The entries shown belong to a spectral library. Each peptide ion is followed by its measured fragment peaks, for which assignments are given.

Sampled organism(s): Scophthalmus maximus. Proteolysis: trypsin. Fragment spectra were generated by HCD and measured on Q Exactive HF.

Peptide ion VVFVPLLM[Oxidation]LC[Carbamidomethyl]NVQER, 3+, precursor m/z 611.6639
120.081 100 Imm-F
129.103 30
136.076 34
147.112 13
171.149 66 a2
175.119 28 y1
183.149 26 int(PL-CO)
185.128 15
187.144 20
199.144 47 b2
201.124 18
211.146 18 int(PL)
219.150 36
225.970 33
229.118 12
233.166 39
235.109 12
261.160 31
279.174 16
346.214 29 b3
376.188 18
557.341 56
569.358 13
603.343 13
645.331 24 y5
662.858 19 y11-CH4SO^2
663.356 21 y11-CH4SO^2 iso1
694.851 56 y11^2
709.352 14
744.383 14 y12^2
754.373 13
756.433 37
805.370 28 y6
806.363 17
855.499 18
918.444 35 y7
983.570 12
1001.487 14 y8-CH4SO
1063.543 20
1065.493 26 y8
Estimated confidence: almost certain, 99%

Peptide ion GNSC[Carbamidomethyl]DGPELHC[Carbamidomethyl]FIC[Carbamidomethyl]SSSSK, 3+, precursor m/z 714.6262
110.071 24 Imm-H
127.050 30
129.102 44 y1-H2O
133.042 13 Imm-C(cam)
136.076 15
147.112 19 y1
155.044 15 b2-NH3
171.114 12
172.071 32 b2
175.119 17
225.968 20
242.077 16 b3-NH3
244.093 13
251.151 16 int(LH)
259.105 20 b3
465.227 18
606.754 17 y10^2
607.265 15
631.320 33
655.264 22 y6
705.860 22
706.353 15
706.839 17
708.358 19
768.352 13 y7
776.343 13 y13^2
804.863 100 y14^2
848.400 17
862.381 55 y15^2
934.405 13
942.399 35 y16^2
942.879 13
943.484 36
953.896 15
977.427 16
985.899 22 y17^2
986.406 40 y17^2 iso1
1075.441 21 y9
1212.505 13 y10
1781.304 15
Estimated confidence: almost certain, 99%